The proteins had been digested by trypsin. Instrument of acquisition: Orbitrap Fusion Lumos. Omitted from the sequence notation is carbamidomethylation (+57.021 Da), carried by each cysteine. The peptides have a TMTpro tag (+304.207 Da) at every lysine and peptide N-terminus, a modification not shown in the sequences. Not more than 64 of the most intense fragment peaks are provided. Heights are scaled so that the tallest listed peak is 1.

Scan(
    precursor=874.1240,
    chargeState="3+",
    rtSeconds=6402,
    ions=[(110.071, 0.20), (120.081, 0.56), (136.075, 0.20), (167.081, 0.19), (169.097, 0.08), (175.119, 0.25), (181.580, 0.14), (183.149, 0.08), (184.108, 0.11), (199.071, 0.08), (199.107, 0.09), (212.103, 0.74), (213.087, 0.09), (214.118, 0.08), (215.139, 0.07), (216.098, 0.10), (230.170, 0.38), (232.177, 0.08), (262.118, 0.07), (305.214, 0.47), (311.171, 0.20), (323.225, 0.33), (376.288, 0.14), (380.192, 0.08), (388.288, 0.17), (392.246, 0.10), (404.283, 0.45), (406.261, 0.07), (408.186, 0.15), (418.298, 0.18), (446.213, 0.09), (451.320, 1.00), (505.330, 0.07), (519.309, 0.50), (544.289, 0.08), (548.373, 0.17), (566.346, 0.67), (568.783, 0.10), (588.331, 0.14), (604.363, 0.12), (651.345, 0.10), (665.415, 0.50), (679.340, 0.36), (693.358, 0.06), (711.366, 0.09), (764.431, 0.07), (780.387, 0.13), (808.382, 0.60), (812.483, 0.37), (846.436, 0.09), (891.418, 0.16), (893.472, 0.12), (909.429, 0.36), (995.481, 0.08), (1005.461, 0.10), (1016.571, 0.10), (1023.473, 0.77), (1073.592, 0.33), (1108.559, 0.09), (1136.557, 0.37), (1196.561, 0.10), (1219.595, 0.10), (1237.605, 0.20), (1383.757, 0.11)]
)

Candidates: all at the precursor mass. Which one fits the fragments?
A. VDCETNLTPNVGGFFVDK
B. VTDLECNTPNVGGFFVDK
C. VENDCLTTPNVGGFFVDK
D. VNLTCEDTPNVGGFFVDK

Candidate A.

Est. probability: 99%
Labelled peaks:
120.081,Imm-F
184.108,internal PN-CO
199.107,internal TP
212.103,internal PN
214.118,internal NV
215.139,internal LT
216.098,internal TN
262.118,internal GGF
305.214,intact tag
311.171,internal PNV
376.288,a1
404.283,b1
451.320,y1
519.309,b2
566.346,y2
651.345,a3
665.415,y3
679.340,b3
780.387,a4
808.382,b4
812.483,y4
891.418,b5-H2O
909.429,b5
995.481,a6
1005.461,b6-H2O
1016.571,y6
1023.473,b6
1073.592,y7
1108.559,a7
1136.557,b7
1219.595,b8-H2O
1237.605,b8
1383.757,y10